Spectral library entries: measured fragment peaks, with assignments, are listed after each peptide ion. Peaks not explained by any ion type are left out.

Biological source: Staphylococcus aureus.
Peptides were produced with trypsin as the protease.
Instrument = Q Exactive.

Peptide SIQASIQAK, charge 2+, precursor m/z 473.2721
745.424 | 2466 y7,
728.394 | 2081 b7,
727.408 | 2079 y7-H2O,
617.360 | 2295 y6,
546.322 | 1302 y5,
459.292 | 543 y4,
400.218 | 366 b4,
382.208 | 458 b4-H2O,
373.213 | 183 y7²⁺,
346.207 | 967 y3,
329.181 | 1250 b3,
328.197 | 467 y3-H2O,
242.150 | 248 int IQ,
218.149 | 713 y2,
201.123 | 2169 b2,
200.102 | 178 int QA,
173.128 | 10000 a2,
147.112 | 451 y1,
130.086 | 276 y1-NH3,
129.102 | 1005 y1-H2O
ID confidence: secure

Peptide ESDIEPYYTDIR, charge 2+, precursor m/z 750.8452
1284.606 | 396 y10,
1169.576 | 409 y9,
1056.498 | 2454 y8,
1038.486 | 579 y8-H2O,
927.455 | 10000 y7,
909.444 | 120 y7-H2O,
830.403 | 442 y6,
667.339 | 503 y5,
640.258 | 329 int PYYTD,
574.234 | 180 b5,
546.240 | 102 a5,
504.277 | 343 y4,
464.231 | 398 y7²⁺,
445.191 | 389 b4,
427.181 | 430 b4-H2O,
424.185 | 111 int PYY,
417.197 | 545 a4,
403.229 | 250 y3,
332.108 | 1274 b3,
316.150 | 100 int SDI,
314.097 | 865 b3-H2O,
288.202 | 3472 y2,
271.176 | 111 y2-NH3,
261.122 | 155 int PY,
243.134 | 182 int IE,
233.128 | 173 int PY-CO,
229.118 | 158 int DI,
201.123 | 483 int DI-CO,
199.071 | 182 b2-H2O,
175.119 | 368 y1,
136.075 | 196 Imm-Y
ID confidence: secure

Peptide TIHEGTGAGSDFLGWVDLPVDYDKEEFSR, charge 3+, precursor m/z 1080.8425
3026.369 | 700 y27,
2889.302 | 713 y26,
2760.295 | 857 y25,
1856.871 | 794 b18,
1743.791 | 670 b17,
1711.819 | 907 y14,
1628.788 | 857 b16,
1612.745 | 2548 y13,
1529.686 | 856 b15,
1497.718 | 1092 y12,
1436.649 | 756 y26-NH3²⁺,
1384.636 | 10000 y11,
1343.626 | 1975 b14,
1301.599 | 701 y23²⁺,
1286.606 | 1775 b13,
1188.517 | 1335 y9,
1173.516 | 910 b12,
1026.449 | 1248 b11,
795.396 | 1361 y6,
749.356 | 1044 y12²⁺,
594.759 | 534 y9²⁺,
481.241 | 707 b4,
352.196 | 456 b3
ID confidence: secure